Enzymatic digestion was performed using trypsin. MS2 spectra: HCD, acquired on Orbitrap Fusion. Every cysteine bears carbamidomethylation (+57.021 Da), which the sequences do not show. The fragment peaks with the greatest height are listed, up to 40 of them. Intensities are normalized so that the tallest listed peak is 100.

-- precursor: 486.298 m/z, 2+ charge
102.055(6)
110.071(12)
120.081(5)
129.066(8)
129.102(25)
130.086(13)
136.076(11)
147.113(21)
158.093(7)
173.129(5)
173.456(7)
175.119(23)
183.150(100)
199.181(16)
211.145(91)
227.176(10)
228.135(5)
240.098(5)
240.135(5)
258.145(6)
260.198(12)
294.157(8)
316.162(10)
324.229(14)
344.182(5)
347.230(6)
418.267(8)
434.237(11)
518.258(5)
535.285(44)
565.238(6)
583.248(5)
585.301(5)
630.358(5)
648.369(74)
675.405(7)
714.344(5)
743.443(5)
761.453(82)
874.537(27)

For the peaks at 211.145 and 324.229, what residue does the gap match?
The gap comes to 113.084. The residue that fits is leucine or isoleucine (L/I), residue mass 113.084.

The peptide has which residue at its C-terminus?
That is arginine (R).

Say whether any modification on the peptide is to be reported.
No reportable modification.

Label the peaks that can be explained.
175.12 = y(1), 434.24 = y(4), 535.29 = y(5), 648.37 = y(6), 761.45 = y(7), 874.54 = y(8), 211.15 = b(2), 324.23 = b(3), 158.09 = y(1)-NH3, 316.16 = y(3)-NH3, 518.26 = y(5)-NH3, 630.36 = y(6)-H2O, 743.44 = y(7)-H2O, 183.15 = a(2), 199.18 = int LI-CO, 227.18 = int LI

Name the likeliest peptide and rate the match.
PLIITTSAR
Confidence in the match: 0.99

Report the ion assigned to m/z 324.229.
The peak at m/z 324.229 is assigned to b(3), which represents the first 3 residues (PLI), charge 1+.